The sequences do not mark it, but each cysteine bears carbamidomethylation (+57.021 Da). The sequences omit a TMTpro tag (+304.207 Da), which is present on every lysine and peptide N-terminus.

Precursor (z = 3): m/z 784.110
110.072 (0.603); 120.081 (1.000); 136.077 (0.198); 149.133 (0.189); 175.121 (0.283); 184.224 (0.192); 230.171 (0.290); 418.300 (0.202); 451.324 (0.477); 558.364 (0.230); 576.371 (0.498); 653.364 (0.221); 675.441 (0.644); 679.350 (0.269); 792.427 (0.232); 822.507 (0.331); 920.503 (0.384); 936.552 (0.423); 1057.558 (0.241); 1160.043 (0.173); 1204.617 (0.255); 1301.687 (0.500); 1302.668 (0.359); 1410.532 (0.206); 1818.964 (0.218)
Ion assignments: 110.072 is Imm-H; 120.081 is Imm-F; 136.077 is Imm-Y; 175.121 is y(1); 418.300 is b(1); 558.364 is b(3)-H2O; 576.371 is b(3); 675.441 is b(4); 679.350 is y(5); 792.427 is y(6); 822.507 is b(5); 920.503 is y(7); 936.552 is b(6); 1057.558 is y(8); 1204.617 is y(9); 1301.687 is y(10)
Candidate sequences: {"LASVFNIPFHQINQVYR": "firm"}
Elemental formula: C104[13C]7H169N27[15N]2O27
Matched intensity: 73%
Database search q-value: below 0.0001
Taxon: Mus musculus
Residues whose order the peaks leave open: A2-S3, N13-Y16

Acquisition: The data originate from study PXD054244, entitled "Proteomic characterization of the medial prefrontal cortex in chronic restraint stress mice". The material is from Mus musculus. The sample: material: medial prefrontal cortex. The enzyme used for digestion was trypsin. Acquisition instrument: Orbitrap Fusion Lumos.